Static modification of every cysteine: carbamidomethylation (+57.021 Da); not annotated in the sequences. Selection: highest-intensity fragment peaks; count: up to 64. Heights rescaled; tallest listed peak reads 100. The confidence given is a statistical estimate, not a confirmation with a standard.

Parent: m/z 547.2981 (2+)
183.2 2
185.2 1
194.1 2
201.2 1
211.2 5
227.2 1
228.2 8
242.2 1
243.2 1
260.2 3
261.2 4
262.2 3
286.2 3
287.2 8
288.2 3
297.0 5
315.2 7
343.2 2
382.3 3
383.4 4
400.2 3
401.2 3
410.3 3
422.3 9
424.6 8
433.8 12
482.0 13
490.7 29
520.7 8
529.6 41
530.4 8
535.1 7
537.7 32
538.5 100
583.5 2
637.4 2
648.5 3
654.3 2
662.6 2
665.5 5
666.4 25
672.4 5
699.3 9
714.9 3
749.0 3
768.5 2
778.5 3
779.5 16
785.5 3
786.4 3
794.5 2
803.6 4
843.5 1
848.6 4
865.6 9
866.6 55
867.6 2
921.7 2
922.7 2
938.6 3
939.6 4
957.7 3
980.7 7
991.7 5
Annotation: 538.5 is precursor-H2O(2+); 866.6 is y7; 490.7 is y8(2+); 666.4 is y5; 779.5 is y6; 482.0 is y8-H2O(2+); 433.8 is y7(2+); 422.3 is y3; 287.2 is a3; 228.2 is b2; 315.2 is b3; 980.7 is y8; 672.4 is b6; 211.2 is b2-NH3; 848.6 is y7-H2O; 939.6 is b8; 803.6 is b7; 648.5 is y5-H2O; 785.5 is b7-H2O; 410.3 is b4-H2O; 654.3 is b6-H2O; 867.6 is y7+i
Hits:
  LNSIEDMK[+8.0142]K[+8.0142]: 99%
Molecular formula: C33[13C]12H80N8[15N]4O16S
Error: -0.3 ppm
Backbone bonds with an ion: 7 of 8
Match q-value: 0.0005
Species: Staphylococcus aureus
Measured neutral mass: 1092.582 Da

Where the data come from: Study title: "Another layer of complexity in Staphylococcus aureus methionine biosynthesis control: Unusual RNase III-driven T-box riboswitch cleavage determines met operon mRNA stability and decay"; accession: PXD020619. Species: Staphylococcus aureus subsp. aureus str. Newman. Experimental condition: strain: Newman; material: cells; medium: chemically defined medium without methionine; treatment: methionine addition after methionine deprivation; dose: 10 mM methionine. Protease used: trypsin. Fragment tolerance: 0.5 m/z.